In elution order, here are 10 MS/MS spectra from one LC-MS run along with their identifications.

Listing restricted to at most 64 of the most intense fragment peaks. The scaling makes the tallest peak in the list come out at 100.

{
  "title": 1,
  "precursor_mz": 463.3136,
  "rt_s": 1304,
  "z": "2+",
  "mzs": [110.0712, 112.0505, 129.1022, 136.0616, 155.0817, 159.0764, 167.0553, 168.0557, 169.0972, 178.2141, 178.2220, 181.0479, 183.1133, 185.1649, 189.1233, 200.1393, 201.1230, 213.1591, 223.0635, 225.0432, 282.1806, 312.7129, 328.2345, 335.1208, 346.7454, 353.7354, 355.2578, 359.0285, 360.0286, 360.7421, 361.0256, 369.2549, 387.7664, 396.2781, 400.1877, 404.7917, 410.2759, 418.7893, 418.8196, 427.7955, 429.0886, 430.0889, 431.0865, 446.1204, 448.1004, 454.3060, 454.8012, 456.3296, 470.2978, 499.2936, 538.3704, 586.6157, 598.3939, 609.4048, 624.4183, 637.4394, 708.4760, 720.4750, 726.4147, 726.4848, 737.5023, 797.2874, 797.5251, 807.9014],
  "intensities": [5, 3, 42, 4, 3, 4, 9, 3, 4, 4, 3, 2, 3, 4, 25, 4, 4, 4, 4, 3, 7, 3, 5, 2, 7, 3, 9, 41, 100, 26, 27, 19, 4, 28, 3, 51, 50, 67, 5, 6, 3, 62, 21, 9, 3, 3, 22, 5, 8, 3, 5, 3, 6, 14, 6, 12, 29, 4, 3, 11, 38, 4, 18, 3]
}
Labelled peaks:
189.1233 → y2
470.2978 → y5
598.3939 → y6
726.4848 → y7
797.5251 → y8
200.1393 → b2
328.2345 → b3
456.3296 → b4
624.4183 → b6
312.7129 → b6++
737.5023 → b7
369.2549 → b7++
418.7893 → b8++
183.1133 → b2-NH3
720.4750 → b7-NH3
360.7421 → b7-NH3++
410.2759 → b8-NH3++
454.3060 → precursor-H2O++
454.8012 → precursor-NH3++
282.1806 → int PAL
Interpretation: KAKKPALVA
Match confidence: 0.99
Close rivals: none in contention
Chemical formula: C43H80N12O10; Error: +0.7 ppm

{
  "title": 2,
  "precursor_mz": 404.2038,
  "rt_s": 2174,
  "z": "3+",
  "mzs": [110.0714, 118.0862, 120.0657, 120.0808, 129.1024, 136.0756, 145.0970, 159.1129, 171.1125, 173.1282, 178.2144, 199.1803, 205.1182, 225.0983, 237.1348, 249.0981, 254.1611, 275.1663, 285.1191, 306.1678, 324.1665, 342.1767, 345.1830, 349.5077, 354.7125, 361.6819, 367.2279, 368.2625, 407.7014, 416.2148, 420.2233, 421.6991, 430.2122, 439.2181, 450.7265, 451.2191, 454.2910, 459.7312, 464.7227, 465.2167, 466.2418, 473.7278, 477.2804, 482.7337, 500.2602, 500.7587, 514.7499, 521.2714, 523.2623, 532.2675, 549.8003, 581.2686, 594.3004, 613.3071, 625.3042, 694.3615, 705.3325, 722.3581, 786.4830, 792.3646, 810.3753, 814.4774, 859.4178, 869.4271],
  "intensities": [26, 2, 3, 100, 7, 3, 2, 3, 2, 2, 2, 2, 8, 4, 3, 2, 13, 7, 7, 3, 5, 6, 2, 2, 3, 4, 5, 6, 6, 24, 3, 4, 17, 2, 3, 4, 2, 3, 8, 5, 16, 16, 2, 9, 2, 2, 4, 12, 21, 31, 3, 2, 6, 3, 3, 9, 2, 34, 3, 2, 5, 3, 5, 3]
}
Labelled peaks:
118.0862 → y1
205.1182 → y2
342.1767 → y3
810.3753 → y7
532.2675 → y9++
613.3071 → b5
869.4271 → b7
324.1665 → y3-H2O
581.2686 → y5-NH3
792.3646 → y7-H2O
523.2623 → y9-H2O++
225.0983 → int HS
254.1611 → int PR
466.2418 → int PRPD
594.3004 → int PRPDQ
722.3581 → int PRPDQQ
110.0714 → imm(H)
120.0808 → imm(F)
Interpretation: FPRPDQQHSV
Match confidence: 0.99
Close rivals: none in contention
Chemical formula: C53H79N17O16; Error: +0.4 ppm; From protein: Cholesteryl ester transfer protein (CETP, P11597); Protein positions: 367-376

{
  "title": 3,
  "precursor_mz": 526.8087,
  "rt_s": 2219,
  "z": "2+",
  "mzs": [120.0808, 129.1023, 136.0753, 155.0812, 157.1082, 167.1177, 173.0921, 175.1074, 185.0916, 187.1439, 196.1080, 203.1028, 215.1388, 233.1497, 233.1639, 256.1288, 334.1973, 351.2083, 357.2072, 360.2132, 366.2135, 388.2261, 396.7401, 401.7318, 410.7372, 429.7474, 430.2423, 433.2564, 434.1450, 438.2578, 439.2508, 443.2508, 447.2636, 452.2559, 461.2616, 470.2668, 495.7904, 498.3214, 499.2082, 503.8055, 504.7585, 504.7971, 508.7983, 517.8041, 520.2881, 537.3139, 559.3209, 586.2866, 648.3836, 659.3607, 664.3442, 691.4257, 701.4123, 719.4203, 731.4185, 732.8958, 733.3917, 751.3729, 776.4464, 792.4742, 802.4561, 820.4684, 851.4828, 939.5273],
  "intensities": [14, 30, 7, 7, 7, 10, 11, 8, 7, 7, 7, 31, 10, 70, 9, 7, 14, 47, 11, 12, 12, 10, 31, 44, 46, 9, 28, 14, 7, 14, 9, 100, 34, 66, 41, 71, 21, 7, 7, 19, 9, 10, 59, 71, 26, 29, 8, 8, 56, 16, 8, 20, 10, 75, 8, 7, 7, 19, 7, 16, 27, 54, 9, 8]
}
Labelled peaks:
233.1497 → y2
334.1973 → y3
433.2564 → b3
520.2881 → b4
648.3836 → b5
719.4203 → b6
360.2132 → b6++
820.4684 → b7
410.7372 → b7++
461.2616 → b8++
215.1388 → y2-H2O
701.4123 → b6-H2O
351.2083 → b6-H2O++
802.4561 → b7-H2O
401.7318 → b7-H2O++
452.2559 → b8-H2O++
691.4257 → a6
792.4742 → a7
517.8041 → precursor-H2O++
155.0812 → int AT-H2O
173.0921 → int AT
175.1074 → int TT-CO
185.0916 → int TT-H2O
203.1028 → int TT
136.0753 → imm(Y)
Interpretation: RYLSKATTL
Match confidence: 0.99
Close rivals: none in contention
Chemical formula: C47H81N13O14; Error: +0.2 ppm; From protein: Cell division cycle protein 16 homolog (CDC16, Q13042); Protein positions: 321-329

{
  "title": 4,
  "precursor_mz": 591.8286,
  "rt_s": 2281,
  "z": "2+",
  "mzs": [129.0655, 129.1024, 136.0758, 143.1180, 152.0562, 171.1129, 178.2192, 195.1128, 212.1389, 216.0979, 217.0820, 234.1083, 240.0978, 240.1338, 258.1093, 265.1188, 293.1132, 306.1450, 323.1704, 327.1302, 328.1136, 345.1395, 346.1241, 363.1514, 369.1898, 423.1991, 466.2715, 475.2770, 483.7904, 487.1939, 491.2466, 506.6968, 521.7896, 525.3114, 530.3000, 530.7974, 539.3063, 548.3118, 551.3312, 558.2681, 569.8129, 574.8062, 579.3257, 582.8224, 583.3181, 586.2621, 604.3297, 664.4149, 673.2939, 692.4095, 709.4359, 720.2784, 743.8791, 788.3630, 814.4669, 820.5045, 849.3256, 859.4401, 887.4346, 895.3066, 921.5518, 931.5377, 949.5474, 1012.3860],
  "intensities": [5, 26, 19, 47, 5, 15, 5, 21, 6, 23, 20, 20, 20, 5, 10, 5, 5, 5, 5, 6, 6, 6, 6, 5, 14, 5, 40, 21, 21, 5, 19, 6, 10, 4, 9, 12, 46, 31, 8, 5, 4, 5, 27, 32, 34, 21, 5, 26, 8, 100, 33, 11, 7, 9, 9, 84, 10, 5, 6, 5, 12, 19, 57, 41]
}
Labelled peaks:
234.1083 → y2
363.1514 → y3
491.2466 → y4
604.3297 → y5
814.4669 → y7
369.1898 → b3
579.3257 → b5
692.4095 → b6
820.5045 → b7
949.5474 → b8
475.2770 → b8++
539.3063 → b9++
216.0979 → y2-H2O
217.0820 → y2-NH3
345.1395 → y3-H2O
346.1241 → y3-NH3
931.5377 → b8-H2O
466.2715 → b8-H2O++
530.3000 → b9-H2O++
530.7974 → b9-NH3++
551.3312 → a5
664.4149 → a6
921.5518 → a8
582.8224 → precursor-H2O++
583.3181 → precursor-NH3++
240.0978 → int EQ-H2O
258.1093 → int EQ
Interpretation: (pyro)-QTRPILKEQS
Match confidence: 0.99
Close rivals: none in contention
Chemical formula: C51H87N15O17; Error: +1.9 ppm; From protein: Keratin, type I cytoskeletal 16 (KRT16, P08779); Protein positions: 454-463

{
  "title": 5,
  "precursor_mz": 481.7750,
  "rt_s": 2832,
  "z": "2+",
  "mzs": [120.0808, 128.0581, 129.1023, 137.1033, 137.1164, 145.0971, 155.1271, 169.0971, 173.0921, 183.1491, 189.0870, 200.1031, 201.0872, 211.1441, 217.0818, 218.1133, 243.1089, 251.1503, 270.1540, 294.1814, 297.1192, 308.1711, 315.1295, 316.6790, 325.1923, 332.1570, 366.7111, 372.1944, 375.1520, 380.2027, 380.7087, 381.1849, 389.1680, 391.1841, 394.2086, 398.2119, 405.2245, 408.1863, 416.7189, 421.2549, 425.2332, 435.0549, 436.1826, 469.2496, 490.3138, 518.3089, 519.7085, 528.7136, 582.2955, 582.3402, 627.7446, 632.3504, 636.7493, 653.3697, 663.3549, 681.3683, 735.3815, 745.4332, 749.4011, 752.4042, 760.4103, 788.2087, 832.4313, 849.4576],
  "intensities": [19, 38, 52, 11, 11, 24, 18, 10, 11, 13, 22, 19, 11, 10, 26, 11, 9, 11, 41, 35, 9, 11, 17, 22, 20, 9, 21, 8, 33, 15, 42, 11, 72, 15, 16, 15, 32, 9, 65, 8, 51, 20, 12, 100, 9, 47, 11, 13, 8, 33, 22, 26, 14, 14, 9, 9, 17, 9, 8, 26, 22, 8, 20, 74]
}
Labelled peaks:
218.1133 → y2
332.1570 → y3
582.2955 → y5
681.3683 → y6
752.4042 → y7
849.4576 → y8
425.2332 → y8++
211.1441 → b2
518.3089 → b5
745.4332 → b7
200.1031 → y2-H2O
201.0872 → y2-NH3
315.1295 → y3-NH3
735.3815 → y7-NH3
832.4313 → y8-NH3
416.7189 → y8-NH3++
183.1491 → a2
490.3138 → a5
308.1711 → int AVH
405.2245 → int PAVH
421.2549 → int AVHI
632.3504 → int PAVHIN
Interpretation: IPAVHINQA
Match confidence: 0.85
Close rivals: IPAHVNLGAA, probability 0.10
Different peptides fit this precursor.
Chemical formula: C43H71N13O12; Error: +1.0 ppm; From protein: Arf-GAP with GTPase, ANK repeat and PH domain-containing protein 3 (AGAP3, Q96P47); Protein positions: 280-288

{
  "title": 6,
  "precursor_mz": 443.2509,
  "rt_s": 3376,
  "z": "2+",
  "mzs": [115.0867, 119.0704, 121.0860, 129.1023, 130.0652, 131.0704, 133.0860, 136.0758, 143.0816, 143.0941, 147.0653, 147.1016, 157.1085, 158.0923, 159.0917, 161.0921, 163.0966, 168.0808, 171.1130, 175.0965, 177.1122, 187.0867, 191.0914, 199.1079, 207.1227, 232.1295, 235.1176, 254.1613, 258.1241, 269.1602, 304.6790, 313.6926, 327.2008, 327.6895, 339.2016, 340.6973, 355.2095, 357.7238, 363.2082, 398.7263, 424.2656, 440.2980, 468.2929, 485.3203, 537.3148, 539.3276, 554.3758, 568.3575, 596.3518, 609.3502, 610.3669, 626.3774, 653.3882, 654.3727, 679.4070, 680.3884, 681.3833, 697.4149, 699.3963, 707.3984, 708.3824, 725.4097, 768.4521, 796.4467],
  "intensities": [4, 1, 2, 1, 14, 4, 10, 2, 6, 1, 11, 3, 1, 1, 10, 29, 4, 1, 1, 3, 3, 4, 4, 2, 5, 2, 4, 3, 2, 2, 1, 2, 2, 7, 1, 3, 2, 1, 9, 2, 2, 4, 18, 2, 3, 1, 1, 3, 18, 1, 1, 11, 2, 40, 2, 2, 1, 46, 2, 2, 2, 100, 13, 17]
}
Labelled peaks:
161.0921 → y2
232.1295 → y3
254.1613 → b2
355.2095 → b3
468.2929 → b4
654.3727 → b5
327.6895 → b5++
725.4097 → b6
363.2082 → b6++
796.4467 → b7
398.7263 → b7++
143.0816 → y2-H2O
707.3984 → b6-H2O
708.3824 → b6-NH3
440.2980 → a4
626.3774 → a5
697.4149 → a6
768.4521 → a7
171.1130 → int PT-CO
199.1079 → int PT
258.1241 → int WA
159.0917 → imm(W)
Interpretation: RPTLWAAA
Match confidence: 0.99
Close rivals: none in contention
Chemical formula: C41H64N12O10; Error: +0.5 ppm; From protein: Insulin-like growth factor-binding protein 3 (IGFBP3, P17936); Protein positions: 5-12

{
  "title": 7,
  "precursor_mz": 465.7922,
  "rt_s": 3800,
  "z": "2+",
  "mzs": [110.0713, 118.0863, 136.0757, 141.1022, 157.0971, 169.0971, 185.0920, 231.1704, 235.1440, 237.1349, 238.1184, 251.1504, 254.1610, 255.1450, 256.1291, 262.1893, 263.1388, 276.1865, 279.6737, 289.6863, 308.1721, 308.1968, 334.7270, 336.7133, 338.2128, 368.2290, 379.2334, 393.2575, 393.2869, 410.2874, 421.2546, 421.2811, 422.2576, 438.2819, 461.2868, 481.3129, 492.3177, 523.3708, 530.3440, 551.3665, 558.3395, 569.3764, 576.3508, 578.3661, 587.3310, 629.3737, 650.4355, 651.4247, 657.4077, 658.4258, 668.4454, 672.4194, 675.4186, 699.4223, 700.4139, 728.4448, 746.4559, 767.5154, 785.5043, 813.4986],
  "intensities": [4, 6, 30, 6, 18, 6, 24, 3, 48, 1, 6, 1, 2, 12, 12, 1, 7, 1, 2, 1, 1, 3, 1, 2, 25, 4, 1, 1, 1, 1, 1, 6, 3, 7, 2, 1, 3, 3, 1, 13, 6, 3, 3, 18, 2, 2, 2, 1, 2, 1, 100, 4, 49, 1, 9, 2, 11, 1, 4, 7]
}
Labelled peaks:
118.0863 → y1
231.1704 → y2
668.4454 → y6
334.7270 → y6++
767.5154 → y7
263.1388 → b2
587.3310 → b5
700.4139 → b6
813.4986 → b7
651.4247 → y6-NH3
235.1440 → a2
672.4194 → a6
785.5043 → a7
254.1610 → int PR
438.2819 → int PRAI
551.3665 → int PRAIL
136.0757 → imm(Y)
Interpretation: YVPRAILV
Match confidence: 0.99
Close rivals: none in contention
Chemical formula: C45H75N11O10; Error: +0.0 ppm

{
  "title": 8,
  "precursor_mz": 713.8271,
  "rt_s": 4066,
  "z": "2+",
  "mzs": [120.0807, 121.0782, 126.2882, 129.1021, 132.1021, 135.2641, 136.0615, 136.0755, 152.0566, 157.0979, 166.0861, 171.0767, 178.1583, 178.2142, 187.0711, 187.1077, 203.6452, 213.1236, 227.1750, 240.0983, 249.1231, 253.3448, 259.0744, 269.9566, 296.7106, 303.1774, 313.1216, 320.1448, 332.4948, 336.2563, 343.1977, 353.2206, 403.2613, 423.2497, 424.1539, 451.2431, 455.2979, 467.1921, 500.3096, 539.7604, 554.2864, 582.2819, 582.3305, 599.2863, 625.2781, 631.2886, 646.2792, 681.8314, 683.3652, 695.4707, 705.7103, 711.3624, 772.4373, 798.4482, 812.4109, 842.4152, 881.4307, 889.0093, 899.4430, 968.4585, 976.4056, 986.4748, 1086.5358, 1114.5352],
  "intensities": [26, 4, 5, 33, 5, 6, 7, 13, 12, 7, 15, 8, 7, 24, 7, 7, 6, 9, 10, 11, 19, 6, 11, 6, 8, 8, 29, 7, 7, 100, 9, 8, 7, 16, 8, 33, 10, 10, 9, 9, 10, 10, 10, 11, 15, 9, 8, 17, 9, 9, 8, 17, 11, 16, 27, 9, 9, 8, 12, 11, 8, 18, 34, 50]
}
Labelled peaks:
166.0861 → y1
313.1216 → y2
976.4056 → y8
451.2431 → b3
711.3624 → b5
812.4109 → b6
899.4430 → b7
986.4748 → b8
1114.5352 → b9
631.2886 → b10++
249.1231 → y2-CH4SO
424.1539 → y3-NH3
881.4307 → b7-H2O
968.4585 → b8-H2O
423.2497 → a3
683.3652 → a5
1086.5358 → a9
681.8314 → precursor-CH4SO++
120.0807 → imm(F)
136.0755 → imm(Y)
Interpretation: RFFPYTSSQM(ox)F
Match confidence: 0.99
Close rivals: none in contention
Chemical formula: C67H91N15O18S; Error: +0.6 ppm; From protein: E3 SUMO-protein ligase PIAS1 (PIAS1, O75925); Protein positions: 579-589

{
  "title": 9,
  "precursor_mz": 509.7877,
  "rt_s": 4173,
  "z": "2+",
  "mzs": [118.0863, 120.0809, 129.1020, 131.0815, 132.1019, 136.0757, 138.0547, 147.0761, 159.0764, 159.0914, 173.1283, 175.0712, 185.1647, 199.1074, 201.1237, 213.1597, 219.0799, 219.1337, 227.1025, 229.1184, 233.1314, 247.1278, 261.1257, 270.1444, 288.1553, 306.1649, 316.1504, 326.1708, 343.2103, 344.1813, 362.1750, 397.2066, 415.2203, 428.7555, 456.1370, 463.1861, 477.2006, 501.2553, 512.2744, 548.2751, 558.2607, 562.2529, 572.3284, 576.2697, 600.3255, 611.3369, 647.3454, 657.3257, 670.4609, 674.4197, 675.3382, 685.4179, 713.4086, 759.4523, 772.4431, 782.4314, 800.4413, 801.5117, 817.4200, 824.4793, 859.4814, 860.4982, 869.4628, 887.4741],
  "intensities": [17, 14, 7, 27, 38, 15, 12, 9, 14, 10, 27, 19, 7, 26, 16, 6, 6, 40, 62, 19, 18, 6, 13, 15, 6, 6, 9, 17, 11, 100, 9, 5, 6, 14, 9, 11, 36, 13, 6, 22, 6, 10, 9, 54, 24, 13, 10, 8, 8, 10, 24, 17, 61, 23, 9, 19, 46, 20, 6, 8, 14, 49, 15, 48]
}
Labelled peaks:
132.1019 → y1
219.1337 → y2
306.1649 → y3
674.4197 → y6
860.4982 → y7
159.0764 → b2
501.2553 → b4
600.3255 → b5
713.4086 → b6
800.4413 → b7
887.4741 → b8
201.1237 → y2-H2O
288.1553 → y3-H2O
782.4314 → b7-H2O
869.4628 → b8-H2O
131.0815 → a2
572.3284 → a5
685.4179 → a6
772.4431 → a7
859.4814 → a8
159.0914 → imm(W)
Interpretation: SAWRVISSI
Match confidence: 0.99
Close rivals: none in contention
Chemical formula: C46H75N13O13; Error: +0.1 ppm; From protein: 14-3-3 protein theta (YWHAQ, P27348); Protein positions: 57-65

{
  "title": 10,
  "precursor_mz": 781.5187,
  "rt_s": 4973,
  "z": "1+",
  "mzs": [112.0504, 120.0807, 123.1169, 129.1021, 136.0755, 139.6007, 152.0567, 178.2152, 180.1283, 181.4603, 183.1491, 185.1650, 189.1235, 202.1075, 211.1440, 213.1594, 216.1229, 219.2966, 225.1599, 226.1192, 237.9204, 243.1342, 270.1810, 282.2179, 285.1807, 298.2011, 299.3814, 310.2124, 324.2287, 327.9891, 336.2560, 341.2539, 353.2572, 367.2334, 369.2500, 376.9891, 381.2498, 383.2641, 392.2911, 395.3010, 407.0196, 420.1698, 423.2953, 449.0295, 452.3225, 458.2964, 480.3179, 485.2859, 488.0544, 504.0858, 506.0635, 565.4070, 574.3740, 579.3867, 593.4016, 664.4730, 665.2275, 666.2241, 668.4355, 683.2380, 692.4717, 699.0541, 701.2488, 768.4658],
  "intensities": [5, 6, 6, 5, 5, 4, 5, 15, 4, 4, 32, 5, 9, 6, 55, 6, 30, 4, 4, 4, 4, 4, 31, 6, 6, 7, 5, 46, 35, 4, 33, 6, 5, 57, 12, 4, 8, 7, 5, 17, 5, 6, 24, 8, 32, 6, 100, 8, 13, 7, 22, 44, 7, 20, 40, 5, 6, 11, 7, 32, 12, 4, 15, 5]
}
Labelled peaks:
189.1235 → y2
458.2964 → y5
668.4355 → y7
211.1440 → b2
324.2287 → b3
423.2953 → b4
480.3179 → b5
593.4016 → b6
692.4717 → b7
183.1491 → a2
395.3010 → a4
452.3225 → a5
565.4070 → a6
664.4730 → a7
270.1810 → int IVG
310.2124 → int PIV
367.2334 → int PIVG
369.2500 → int VGIV
383.2641 → int IVGI
579.3867 → int PIVGIV
Interpretation: IPIVGIVA
Match confidence: 0.90
Close rivals: none in contention
Chemical formula: C38H68N8O9; Error: +0.6 ppm; From protein: HLA class I histocompatibility antigen, alpha chain F (HLA-F, P30511); Protein positions: 303-310

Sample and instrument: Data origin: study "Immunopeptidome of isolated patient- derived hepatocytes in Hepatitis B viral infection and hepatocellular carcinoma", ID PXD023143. The sample derives from Homo sapiens. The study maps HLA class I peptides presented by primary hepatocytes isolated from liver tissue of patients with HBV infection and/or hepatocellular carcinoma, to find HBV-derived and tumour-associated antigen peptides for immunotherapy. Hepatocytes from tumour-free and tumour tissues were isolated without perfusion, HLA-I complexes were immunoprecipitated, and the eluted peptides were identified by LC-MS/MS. Sample conditions: extract: HLA-I bound peptides (immunoprecipitation). Enzyme: none (no digestion step). Fragmentation was carried out by HCD, with Orbitrap Fusion Lumos as the instrument.